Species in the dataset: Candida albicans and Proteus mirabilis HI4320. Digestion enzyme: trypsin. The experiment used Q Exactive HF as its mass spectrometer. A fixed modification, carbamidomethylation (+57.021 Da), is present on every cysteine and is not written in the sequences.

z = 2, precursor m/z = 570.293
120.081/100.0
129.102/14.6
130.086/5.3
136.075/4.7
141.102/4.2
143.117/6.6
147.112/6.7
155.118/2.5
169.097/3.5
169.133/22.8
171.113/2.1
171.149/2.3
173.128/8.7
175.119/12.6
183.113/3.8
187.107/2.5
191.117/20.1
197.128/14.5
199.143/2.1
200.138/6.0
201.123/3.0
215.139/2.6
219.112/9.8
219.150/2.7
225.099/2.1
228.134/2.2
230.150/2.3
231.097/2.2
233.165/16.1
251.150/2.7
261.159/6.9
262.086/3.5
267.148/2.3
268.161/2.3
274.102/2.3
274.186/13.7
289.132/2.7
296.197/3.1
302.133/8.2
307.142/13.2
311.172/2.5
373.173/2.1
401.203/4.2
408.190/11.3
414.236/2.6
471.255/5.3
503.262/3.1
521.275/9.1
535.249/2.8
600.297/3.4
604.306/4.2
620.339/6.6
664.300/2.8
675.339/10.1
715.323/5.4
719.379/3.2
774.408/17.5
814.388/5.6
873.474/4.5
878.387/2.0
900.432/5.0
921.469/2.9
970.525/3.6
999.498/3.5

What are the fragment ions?
y1 +K 147.112
y2 +C 307.142
y3 +T 408.190
y4 +L 521.275
y5 +V 620.339
y8 +SDV 921.469
b2 +FA 219.112
y1-H2O 129.102
y1-NH3 130.086
y2-H2O 289.132
y4-H2O 503.262
a2 191.117
internal ASD 274.102
internal SDV 302.133
internal ASDV 373.173
internal SDVV 401.203
imm F 120.081

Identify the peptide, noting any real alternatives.
FASDVVLTCK [99%]